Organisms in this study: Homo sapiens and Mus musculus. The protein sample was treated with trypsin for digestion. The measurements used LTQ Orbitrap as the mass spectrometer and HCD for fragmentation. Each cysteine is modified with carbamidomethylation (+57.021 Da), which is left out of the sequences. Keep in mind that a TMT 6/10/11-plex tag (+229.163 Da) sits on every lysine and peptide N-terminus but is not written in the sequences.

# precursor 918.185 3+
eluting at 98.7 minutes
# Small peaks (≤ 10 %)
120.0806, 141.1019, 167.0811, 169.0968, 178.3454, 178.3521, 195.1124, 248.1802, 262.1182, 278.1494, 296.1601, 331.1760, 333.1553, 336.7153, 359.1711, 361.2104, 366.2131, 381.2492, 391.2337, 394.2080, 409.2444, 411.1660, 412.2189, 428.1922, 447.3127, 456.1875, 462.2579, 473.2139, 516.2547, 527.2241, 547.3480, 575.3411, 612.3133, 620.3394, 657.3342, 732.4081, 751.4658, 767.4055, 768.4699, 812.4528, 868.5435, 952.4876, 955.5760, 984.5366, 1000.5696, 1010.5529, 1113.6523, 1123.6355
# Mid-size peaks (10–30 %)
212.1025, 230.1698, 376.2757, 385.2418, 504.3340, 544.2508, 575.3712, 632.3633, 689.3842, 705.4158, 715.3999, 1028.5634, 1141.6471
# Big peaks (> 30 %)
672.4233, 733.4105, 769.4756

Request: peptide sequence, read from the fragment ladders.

The uncharged mass of the precursor at m/z 918.185 (3+) is 2751.533 Da.

y ladder, read from the C-terminal end, beginning with water plus a proton (19.018):
y1 376.2757: +357.2579 = K(+229.16)
y2 447.3127: +71.0370 = A
y3 504.3340: +57.0213 = G
y4 575.3712: +71.0372 = A
y5 672.4233: +97.0521 = P
y6 769.4756: +97.0523 = P
y7 868.5435: +99.0679 = V
y8 955.5760: +87.0325 = S
From the final y ion to the whole peptide (MH+): 1796.96 = unidentified residues

b ladder (N-terminus first), start = proton (1.007):
b1 361.2104: +360.2031 = M with the terminal +229.16
b2 462.2579: +101.0475 = T
b3 575.3411: +113.0832 = L/I
b4 632.3633: +57.0222 = G
b5 733.4105: +101.0472 = T
b? 1028.5634: +295.1529 = unidentified residues
b? 1141.6471: +113.0837 = L/I

Joining the ladders at b 1141.6471 and y 955.5760: 656.32 = unidentified residues

Partial sequence: MTLGT(295.1529 Da)L(656.32 Da)SVPPAGAK. I and L are not distinguished.

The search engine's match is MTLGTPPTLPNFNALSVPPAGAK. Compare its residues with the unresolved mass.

- PPT: calculated 295.153, observed 295.1529
- PNFNAL: calculated 656.328, observed 656.32
The whole peptide comes to 2751.540 Da, against 2751.533 measured.

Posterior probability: 0.99
Identified fragments:
- y1, 376.2757
- y2, 447.3127
- y3, 504.3340
- y4, 575.3712
- y5, 672.4233
- y5^2+, 336.7153
- y6, 769.4756
- y6^2+, 385.2418
- y7, 868.5435
- y8, 955.5760
- b1, 361.2104
- b2, 462.2579
- b3, 575.3411
- b4, 632.3633
- b5, 733.4105
- b8, 1028.5634
- b9, 1141.6471
- b5-H2O, 715.3999
- b6-H2O, 812.4528
- b8-H2O, 1010.5529
- b9-H2O, 1123.6355
- a3, 547.3480
- a5, 705.4158
- a8, 1000.5696
- a9, 1113.6523
- internal-PA-CO, 141.1019
- internal-PA, 169.0968
- internal-PP, 195.1124
- internal-PN, 212.1025
- internal-NF, 262.1182
- internal-TPP-H2O, 278.1494
- internal-TPP, 296.1601
- internal-FNA, 333.1553
- internal-PNF, 359.1711
- internal-PPAGA, 394.2080
- internal-PPTL, 409.2444
- internal-PNFN, 473.2139
- internal-PNFNA, 544.2508
- internal-PPTLPN, 620.3394
- internal-PNFNAL, 657.3342
- imm. F, 120.0806
- cleaved tag, 230.1698